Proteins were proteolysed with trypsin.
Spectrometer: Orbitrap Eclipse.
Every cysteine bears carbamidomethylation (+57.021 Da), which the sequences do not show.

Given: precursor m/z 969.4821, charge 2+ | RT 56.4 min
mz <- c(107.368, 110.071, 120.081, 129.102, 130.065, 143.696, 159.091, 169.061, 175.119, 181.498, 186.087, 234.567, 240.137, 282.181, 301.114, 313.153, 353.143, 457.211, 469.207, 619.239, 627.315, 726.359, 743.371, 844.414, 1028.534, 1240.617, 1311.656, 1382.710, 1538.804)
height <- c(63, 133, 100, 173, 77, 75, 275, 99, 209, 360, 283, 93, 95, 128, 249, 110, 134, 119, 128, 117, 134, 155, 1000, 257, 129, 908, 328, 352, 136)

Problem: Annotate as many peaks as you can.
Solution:
- y1-H2O, 129.102
- b2-NH3, 169.061
- b2, 186.087
- AAP internal, 240.137
- b3, 301.114
- TPN internal, 313.153
- b5, 457.211
- PNAGE internal, 469.207
- b7, 627.315
- y7, 743.371
- y8, 844.414
- y10, 1028.534
- y12, 1240.617
- y13, 1311.656
- y14, 1382.710
- y16, 1538.804

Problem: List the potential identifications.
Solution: NADVGVAAPDALTPNAGEQK, 0.99

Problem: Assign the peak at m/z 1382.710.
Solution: The ion observed at m/z 1382.710 is y14. It represents the last 14 residues (AAPDALTPNAGEQK), charge 1+.

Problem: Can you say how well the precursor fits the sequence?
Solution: The deviation from the calculated m/z of 969.4818 is +0.3 ppm.

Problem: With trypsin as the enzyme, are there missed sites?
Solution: Missed sites: 0.

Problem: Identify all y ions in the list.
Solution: y7, y8, y10, y12, y13, y14 and y16.